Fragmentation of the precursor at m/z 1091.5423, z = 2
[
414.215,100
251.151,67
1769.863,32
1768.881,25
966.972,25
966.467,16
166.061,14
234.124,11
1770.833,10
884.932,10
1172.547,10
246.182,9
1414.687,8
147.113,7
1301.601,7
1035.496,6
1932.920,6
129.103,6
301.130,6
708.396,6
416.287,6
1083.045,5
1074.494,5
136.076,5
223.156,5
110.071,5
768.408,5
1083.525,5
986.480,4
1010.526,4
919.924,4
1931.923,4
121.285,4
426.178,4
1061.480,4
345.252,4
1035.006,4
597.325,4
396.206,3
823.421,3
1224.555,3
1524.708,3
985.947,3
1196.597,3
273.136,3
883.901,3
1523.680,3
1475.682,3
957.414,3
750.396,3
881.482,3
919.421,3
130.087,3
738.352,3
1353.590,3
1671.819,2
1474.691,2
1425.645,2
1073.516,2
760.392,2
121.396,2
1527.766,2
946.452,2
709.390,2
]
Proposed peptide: IHYPGSILEGEYDYEAVVK (0.99)
Mods: none | Mass error: +3.2 ppm | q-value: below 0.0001 | Protein: Uncharacterized protein (MMP0048, Q6M169) | Position in protein: 11-29 | Stretches of unproven order: G5-S6, G10-E11, Y14-E15
Peak assignments:
[
414.215,100 = b3
251.151,67 = b2
1769.863,32 = ?
1768.881,25 = y16
966.972,25 = y17^2+i
966.467,16 = y17^2
166.061,14 = ?
234.124,11 = ?
1770.833,10 = ?
884.932,10 = y16^2
1172.547,10 = y10
246.182,9 = y2
1414.687,8 = y12
147.113,7 = y1
1301.601,7 = y11
1035.496,6 = ?
1932.920,6 = y17+i
129.103,6 = y1-18
301.130,6 = internal HY
708.396,6 = y6
416.287,6 = y4
1083.045,5 = parent-17^2
1074.494,5 = ?
136.076,5 = immonium Y
223.156,5 = a2
110.071,5 = immonium H
768.408,5 = b7
1083.525,5 = ?
986.480,4 = y8
1010.526,4 = b9
919.924,4 = b16^2+i
1931.923,4 = y17
121.285,4 = ?
426.178,4 = ?
1061.480,4 = ?
345.252,4 = y3
1035.006,4 = y18^2
597.325,4 = internal PGSILE
396.206,3 = b3-18
823.421,3 = y7
1224.555,3 = ?
1524.708,3 = ?
985.947,3 = ?
1196.597,3 = b11
273.136,3 = internal HY-28
883.901,3 = b15^2
1523.680,3 = ?
1475.682,3 = b13+i
957.414,3 = ?
750.396,3 = b7-18
881.482,3 = b8
919.421,3 = b16^2
130.087,3 = y1-17
738.352,3 = ?
1353.590,3 = ?
1671.819,2 = y15
1474.691,2 = b13
1425.645,2 = ?
1073.516,2 = ?
760.392,2 = ?
121.396,2 = ?
1527.766,2 = y13
946.452,2 = ?
709.390,2 = ?
]

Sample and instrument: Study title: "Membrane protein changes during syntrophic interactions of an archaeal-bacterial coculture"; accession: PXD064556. Organisms in this study: Nitratidesulfovibrio vulgaris str. Hildenborough and Methanococcus maripaludis S2. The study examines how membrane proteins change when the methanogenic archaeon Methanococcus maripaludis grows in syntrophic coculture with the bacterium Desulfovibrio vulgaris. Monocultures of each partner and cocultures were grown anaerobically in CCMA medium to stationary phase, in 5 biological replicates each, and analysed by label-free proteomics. Experimental condition: treatment: monoculture; material: whole cells; medium: CCMA medium, anaerobic, 37 °C; time: stationary phase. Proteins were cut into peptides with trypsin. These are HCD spectra acquired on Orbitrap Exploris 480.